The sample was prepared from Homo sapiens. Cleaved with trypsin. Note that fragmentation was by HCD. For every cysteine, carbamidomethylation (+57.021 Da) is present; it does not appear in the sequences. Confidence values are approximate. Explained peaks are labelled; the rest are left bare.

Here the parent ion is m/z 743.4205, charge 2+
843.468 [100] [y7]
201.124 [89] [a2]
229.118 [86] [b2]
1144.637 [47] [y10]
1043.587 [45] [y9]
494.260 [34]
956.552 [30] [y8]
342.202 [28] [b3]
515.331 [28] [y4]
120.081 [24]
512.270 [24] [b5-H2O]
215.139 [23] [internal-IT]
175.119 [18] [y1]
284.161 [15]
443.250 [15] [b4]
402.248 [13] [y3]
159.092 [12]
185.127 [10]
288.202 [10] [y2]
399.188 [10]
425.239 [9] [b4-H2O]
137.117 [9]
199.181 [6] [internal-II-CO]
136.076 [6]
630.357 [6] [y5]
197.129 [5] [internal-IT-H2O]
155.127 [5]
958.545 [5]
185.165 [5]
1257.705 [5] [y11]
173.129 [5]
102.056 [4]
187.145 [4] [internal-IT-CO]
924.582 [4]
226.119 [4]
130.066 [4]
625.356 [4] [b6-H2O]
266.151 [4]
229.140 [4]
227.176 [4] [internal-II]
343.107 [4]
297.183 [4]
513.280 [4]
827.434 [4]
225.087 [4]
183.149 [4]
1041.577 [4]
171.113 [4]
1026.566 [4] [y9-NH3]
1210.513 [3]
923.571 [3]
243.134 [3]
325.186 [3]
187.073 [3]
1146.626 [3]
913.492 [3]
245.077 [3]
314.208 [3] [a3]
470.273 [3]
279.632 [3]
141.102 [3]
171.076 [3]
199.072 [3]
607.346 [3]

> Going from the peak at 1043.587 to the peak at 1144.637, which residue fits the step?
That is a gap of 101.050, so it matches threonine (T) (residue mass 101.048).

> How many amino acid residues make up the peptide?
Its length is 13 residues.

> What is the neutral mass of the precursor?
1484.826 Da, i.e. (m/z − 1.00728) × 2.

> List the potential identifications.
DIITSIVNDLNIR
Probability: 99%

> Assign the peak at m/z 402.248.
Peak at m/z 402.248, assigned y3: the last 3 residues (NIR), charge 1+.

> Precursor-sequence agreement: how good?
The computed m/z is 743.4172; the error is therefore +4.4 ppm.

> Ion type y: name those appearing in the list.
y1, y2, y3, y4, y5, y7, y8, y9, y10 and y11.

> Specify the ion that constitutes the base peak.
The m/z 843.468 peak is y7, meaning the last 7 residues (VNDLNIR), charge 1+.